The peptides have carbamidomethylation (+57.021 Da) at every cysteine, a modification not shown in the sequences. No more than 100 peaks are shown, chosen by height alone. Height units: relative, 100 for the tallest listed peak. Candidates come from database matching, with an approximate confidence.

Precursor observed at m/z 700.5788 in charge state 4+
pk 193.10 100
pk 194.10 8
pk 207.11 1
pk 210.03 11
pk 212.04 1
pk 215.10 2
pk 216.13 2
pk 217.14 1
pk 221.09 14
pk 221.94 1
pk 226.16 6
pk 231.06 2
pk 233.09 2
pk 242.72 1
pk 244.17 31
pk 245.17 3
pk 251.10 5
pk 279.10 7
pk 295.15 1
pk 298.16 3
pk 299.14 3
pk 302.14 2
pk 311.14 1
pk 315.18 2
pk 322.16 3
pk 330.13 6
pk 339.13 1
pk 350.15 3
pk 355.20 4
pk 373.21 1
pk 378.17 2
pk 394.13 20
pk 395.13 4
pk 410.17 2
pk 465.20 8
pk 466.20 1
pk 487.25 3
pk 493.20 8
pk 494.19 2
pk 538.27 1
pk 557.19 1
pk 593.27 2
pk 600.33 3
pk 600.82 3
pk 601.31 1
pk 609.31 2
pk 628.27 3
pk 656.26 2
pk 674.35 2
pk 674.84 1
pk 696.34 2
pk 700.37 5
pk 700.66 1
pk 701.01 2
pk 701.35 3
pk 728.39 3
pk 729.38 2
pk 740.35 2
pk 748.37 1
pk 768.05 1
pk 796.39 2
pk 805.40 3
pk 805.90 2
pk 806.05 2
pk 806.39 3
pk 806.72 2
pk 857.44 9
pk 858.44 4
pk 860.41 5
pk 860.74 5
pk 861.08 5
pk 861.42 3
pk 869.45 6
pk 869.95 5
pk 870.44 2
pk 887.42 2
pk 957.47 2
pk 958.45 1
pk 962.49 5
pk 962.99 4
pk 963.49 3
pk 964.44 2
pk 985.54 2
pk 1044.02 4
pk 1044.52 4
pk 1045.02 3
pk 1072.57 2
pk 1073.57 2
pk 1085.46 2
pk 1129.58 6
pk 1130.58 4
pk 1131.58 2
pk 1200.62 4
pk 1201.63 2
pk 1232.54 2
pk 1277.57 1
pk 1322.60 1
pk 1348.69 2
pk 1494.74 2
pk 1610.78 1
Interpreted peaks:
a2: 193.10
y2: 244.17
internal YDD: 394.13
b2: 221.09
y7: 857.44
a2+i: 194.10
internal YDDV: 493.20
internal YD: 279.10
y2-18: 226.16
y10: 1129.58
y15^2: 869.45
internal DDV: 330.13
y16^2: 962.49
y15^2+i: 869.95
internal YD-28: 251.10
y21^3: 860.41
y16^2+i: 962.99
y17^2+i: 1044.52
y11: 1200.62
y17^2: 1044.02
internal YDD+i: 395.13
y3-18: 355.20
y10+i: 1130.58
y7+i: 858.44
y14^2+2i: 806.39
y6: 728.39
y16^2+2i: 963.49
y2+i: 245.17
y11^2: 600.82
y5: 600.33
internal YW-28: 322.16
y4: 487.25
internal YW: 350.15
y17^2+2i: 1045.02
y14^2: 805.40
internal DVY: 378.17
y14^2+i: 805.90
y9: 1072.57
y13: 1494.74
internal DD: 231.06
y12^2: 674.35
y8: 985.54
internal DV: 215.10
internal WK: 315.18
y17^3: 696.34
internal SK: 216.13
internal YWKD: 593.27
y9+i: 1073.57
y10+2i: 1131.58
internal DFF: 410.17
y14-18^2: 796.39
y20^3: 806.05
internal YYDD: 557.19
y3: 373.21
y11^2+i: 601.31
internal KDFF: 538.27
internal FF: 295.15
Interpretation: GYYDDVYWKDFFAGSKEQLNEPK
Probability: 99%
Close rivals: none close
Modifications: none; Error: -0.1 ppm; Intensity explained: 77%; Organism: Leishmania tarentolae; Order taken from the database: G1-Y2, D4-V6, P22-K23

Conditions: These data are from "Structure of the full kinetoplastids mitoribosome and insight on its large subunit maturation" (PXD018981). The study covers Leishmania tarentolae and Trypanosoma cruzi cruzi. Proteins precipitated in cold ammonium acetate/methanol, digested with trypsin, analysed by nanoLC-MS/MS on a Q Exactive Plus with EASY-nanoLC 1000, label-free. Proteolytic enzyme: trypsin.